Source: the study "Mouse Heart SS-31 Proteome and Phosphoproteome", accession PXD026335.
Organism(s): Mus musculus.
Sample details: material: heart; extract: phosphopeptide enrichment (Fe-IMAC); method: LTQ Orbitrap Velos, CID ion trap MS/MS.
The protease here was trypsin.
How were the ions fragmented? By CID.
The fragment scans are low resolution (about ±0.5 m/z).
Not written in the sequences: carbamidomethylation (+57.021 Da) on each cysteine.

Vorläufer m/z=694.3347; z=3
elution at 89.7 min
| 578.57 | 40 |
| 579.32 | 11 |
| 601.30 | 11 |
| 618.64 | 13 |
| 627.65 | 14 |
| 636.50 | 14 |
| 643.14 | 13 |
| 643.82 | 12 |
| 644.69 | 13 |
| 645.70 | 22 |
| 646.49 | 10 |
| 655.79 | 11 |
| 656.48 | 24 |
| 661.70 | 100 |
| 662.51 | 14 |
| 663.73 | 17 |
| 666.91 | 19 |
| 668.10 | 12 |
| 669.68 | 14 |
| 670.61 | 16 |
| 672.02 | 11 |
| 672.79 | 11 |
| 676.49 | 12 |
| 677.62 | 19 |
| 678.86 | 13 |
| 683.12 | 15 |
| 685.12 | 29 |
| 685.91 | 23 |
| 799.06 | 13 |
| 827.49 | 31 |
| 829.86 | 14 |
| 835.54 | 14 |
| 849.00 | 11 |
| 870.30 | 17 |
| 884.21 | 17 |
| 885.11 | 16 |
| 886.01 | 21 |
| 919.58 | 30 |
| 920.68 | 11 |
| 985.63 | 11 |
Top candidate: IGACRIS[+79.9663]MADVDLNVAAPK (confidence 90%)
Monoisotopic mass: 2079.9846 Da
Backbone bonds with an ion: 5 of 18
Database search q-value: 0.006
Source protein: AHNAK nucleoprotein (Ahnak, E9Q616)
Residues: 570-588
Neutral mass: 2079.982 Da
Peak assignments: 578.57 (b10^2), 636.50 (b12-98^2), 661.70 (parent-98^3), 799.06 (b14^2), 827.49 (y8), 884.21 (b16^2), 919.58 (b17^2)